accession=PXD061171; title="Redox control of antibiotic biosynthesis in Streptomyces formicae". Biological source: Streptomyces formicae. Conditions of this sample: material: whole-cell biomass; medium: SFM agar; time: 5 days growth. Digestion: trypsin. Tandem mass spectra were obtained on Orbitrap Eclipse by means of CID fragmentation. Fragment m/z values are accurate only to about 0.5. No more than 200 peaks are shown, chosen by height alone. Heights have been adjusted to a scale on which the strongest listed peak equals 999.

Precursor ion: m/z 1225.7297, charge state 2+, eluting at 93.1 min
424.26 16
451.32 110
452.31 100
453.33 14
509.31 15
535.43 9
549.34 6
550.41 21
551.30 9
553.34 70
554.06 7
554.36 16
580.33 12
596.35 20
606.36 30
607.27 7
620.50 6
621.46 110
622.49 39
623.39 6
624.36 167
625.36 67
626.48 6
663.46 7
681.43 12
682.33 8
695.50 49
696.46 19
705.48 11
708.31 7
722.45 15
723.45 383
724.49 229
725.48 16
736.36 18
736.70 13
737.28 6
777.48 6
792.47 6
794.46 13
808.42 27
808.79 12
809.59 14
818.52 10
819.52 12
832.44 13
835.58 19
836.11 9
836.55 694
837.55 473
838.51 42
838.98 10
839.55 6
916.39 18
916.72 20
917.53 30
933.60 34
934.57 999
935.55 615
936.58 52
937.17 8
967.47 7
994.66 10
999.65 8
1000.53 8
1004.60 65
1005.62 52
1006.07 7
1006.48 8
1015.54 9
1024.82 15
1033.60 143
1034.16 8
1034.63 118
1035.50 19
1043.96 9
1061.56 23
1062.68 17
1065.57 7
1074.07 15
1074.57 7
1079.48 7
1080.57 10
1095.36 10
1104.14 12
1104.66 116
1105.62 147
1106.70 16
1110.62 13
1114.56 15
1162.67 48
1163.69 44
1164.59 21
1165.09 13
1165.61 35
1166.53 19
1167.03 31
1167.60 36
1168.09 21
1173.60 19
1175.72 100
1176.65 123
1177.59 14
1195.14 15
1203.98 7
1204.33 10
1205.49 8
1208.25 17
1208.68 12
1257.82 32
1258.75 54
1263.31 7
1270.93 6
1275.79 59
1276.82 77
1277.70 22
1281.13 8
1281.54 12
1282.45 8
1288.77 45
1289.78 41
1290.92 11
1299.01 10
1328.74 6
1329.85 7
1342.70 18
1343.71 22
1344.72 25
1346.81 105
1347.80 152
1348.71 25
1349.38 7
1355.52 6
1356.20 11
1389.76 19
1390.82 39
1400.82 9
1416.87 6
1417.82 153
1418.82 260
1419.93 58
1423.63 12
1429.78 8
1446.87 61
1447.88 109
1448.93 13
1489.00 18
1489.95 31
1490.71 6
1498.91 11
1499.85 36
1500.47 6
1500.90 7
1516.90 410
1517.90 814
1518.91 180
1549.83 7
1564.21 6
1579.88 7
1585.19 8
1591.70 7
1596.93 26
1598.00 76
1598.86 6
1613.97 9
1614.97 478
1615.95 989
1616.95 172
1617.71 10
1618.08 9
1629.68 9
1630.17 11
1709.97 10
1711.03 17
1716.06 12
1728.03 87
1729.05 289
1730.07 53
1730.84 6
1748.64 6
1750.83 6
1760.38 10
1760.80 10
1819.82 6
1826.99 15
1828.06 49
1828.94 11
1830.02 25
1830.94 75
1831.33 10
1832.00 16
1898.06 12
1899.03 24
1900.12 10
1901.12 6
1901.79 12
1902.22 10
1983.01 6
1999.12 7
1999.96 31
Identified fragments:
451.32: y(1)
550.41: y(2)
621.46: y(3)
837.55: y(5)
934.57: y(6)
1033.60: y(7)
1104.66: y(8)
1175.72: y(9)
1288.77: y(10)
1446.87: y(12)
1517.90: y(13)
1614.97: y(14)
1728.03: y(15)
452.31: b(1)
553.34: b(2)
624.36: b(3)
723.45: b(4)
836.55: b(5)
933.60: b(6)
1004.60: b(7)
1061.56: b(8)
1162.67: b(9)
1275.79: b(10)
1346.81: b(11)
1417.82: b(12)
1516.90: b(13)
1830.02: b(16)
917.53: y(6)-NH3
1499.85: y(13)-H2O
1596.93: y(14)-H2O
1598.00: y(14)-NH3
606.36: b(3)-H2O
1257.82: b(10)-H2O
1258.75: b(10)-NH3
596.35: a(3)
453.33: b(1) iso1
551.30: y(2) iso1
607.27: b(3)-H2O iso1
622.49: y(3) iso1
625.36: b(3) iso1
724.49: b(4) iso1
838.51: y(5) iso1
935.55: y(6) iso1
1005.62: b(7) iso1
1062.68: b(8) iso1
1163.69: b(9) iso1
1289.78: y(10) iso1
1518.91: y(13) iso1
1598.86: y(14)-NH3 iso1
Best hit: [+304.2071]-FTAVLPAGTLAAVPTDAVK[+304.2071]
Match probability: 0.99
Modifications: a TMTpro tag on the N-terminus and a TMTpro tag on K19; Molecular formula: C101[13C]14H190N22[15N]4O31; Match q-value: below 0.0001; Protein: Uncharacterized protein (KY5_0160c, A0A291Q100); Protein's organism: Streptomyces formicae; Neutral mass: 2449.445 Da; Stretches of unproven order: T15-D16